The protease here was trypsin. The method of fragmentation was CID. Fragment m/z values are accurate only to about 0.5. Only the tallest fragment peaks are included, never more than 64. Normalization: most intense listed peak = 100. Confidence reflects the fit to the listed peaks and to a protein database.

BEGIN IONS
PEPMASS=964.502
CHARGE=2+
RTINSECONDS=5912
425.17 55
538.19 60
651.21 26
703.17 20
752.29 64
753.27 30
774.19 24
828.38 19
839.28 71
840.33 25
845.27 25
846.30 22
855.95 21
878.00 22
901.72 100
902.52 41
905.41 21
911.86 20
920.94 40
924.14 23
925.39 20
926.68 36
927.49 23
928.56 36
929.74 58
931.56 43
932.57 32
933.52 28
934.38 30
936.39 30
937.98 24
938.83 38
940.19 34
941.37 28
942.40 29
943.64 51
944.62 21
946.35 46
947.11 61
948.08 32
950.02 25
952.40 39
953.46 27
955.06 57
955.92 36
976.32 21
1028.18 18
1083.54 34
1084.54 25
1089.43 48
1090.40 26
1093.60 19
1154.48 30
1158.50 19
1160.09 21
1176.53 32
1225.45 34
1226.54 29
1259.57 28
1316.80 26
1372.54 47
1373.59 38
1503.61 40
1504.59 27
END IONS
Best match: (+57.02)-AMTTGAIAAMLSTILYSR
Probability: 0.65
Explained peaks:
839.28 y7
752.29 y6
538.19 y4
955.06 parent-H2O^2+
425.17 y3
1089.43 b11
1372.54 b14-H2O
1503.61 b15
952.40 y8
1373.59 b14-H2O isotope
1083.54 y9
1225.45 y11
1176.53 b12
753.27 y6 isotope
1154.48 y10
1226.54 y11 isotope
1259.57 b13-H2O
1504.59 b15 isotope
953.46 y8 isotope
651.21 y5
1090.40 b11 isotope
845.27 b9
1084.54 y9 isotope
840.33 y7 isotope
774.19 b8
976.32 b10
703.17 b7
1158.50 b12-H2O